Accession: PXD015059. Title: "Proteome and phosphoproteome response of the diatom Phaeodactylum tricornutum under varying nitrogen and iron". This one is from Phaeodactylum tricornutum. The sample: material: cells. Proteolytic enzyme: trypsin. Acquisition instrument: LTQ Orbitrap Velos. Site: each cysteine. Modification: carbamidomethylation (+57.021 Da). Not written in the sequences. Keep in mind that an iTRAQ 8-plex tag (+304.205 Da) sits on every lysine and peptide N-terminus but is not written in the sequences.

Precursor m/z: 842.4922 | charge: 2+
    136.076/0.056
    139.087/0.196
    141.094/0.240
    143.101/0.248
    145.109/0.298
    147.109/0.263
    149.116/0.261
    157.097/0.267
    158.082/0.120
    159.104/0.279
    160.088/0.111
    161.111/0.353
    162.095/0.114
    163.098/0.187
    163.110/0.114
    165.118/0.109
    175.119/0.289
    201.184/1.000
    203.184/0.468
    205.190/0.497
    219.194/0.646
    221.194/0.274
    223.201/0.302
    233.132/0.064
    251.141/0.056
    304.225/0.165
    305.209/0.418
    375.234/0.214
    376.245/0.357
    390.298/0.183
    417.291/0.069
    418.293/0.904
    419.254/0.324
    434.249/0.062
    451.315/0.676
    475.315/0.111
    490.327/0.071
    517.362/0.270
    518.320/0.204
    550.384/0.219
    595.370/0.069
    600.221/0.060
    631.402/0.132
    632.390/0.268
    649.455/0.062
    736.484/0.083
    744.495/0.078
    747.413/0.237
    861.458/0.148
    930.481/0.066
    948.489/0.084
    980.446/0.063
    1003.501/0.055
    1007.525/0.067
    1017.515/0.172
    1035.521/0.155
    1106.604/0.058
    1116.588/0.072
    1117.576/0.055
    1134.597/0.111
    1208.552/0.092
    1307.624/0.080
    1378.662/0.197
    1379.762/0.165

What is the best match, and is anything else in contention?
- LVDDNSSVVK: 0.99

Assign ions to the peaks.
418.293 b_1+; 451.315 y_1+; 305.209 intact tag; 517.362 b_2+; 632.390 b_3+; 747.413 b_4+; 550.384 y_2+; 390.298 a_1+; 1017.515 b_7-H2O+; 1035.521 b_7+; 861.458 b_5+; 1134.597 b_8+; 948.489 b_6+; 736.484 y_4+; 1116.588 b_8-H2O+; 1007.525 a_7+; 930.481 b_6-H2O+; 649.455 y_3+

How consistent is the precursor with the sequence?
The m/z calculates to 842.4905, so the error is +2.0 ppm.

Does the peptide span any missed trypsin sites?
No missed sites.